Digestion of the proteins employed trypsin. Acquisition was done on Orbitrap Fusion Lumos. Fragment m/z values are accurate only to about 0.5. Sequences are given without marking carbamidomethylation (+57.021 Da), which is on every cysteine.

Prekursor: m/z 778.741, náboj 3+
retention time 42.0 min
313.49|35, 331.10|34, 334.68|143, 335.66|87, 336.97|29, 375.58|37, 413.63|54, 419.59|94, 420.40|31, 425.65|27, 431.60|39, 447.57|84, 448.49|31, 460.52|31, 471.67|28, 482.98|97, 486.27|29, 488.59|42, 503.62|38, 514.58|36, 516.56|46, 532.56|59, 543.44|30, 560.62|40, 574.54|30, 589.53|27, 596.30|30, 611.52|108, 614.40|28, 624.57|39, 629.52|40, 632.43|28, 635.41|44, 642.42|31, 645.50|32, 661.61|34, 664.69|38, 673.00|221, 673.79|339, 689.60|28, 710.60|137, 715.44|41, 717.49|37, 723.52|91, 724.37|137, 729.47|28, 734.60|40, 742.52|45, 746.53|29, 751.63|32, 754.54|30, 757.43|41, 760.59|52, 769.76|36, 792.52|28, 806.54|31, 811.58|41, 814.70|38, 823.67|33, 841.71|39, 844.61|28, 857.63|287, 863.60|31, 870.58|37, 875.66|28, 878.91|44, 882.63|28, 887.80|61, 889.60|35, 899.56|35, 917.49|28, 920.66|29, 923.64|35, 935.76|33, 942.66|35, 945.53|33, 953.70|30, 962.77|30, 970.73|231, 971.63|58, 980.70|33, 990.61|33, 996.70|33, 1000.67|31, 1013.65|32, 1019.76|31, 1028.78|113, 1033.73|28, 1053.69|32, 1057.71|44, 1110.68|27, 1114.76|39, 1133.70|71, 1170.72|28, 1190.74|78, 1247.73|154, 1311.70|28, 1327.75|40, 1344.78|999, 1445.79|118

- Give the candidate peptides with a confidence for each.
  - FADLIESLTPGGYLFVEGHLR: firm, 99%

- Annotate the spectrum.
  611.52 (y(5)), 710.60 (y(6)), 857.63 (y(7)), 970.73 (y(8)), 1133.70 (y(9)), 1190.74 (y(10)), 1247.73 (y(11)), 1344.78 (y(12)), 673.00 (y(12)²⁺), 1445.79 (y(13)), 723.52 (y(13)²⁺), 482.98 (y(13)³⁺), 447.57 (b(4)), 689.60 (b(6)), 889.60 (b(8)), 990.61 (b(9)), 673.79 (b(13)-H2O²⁺), 448.49 (b(4) 13C), 971.63 (y(8) 13C)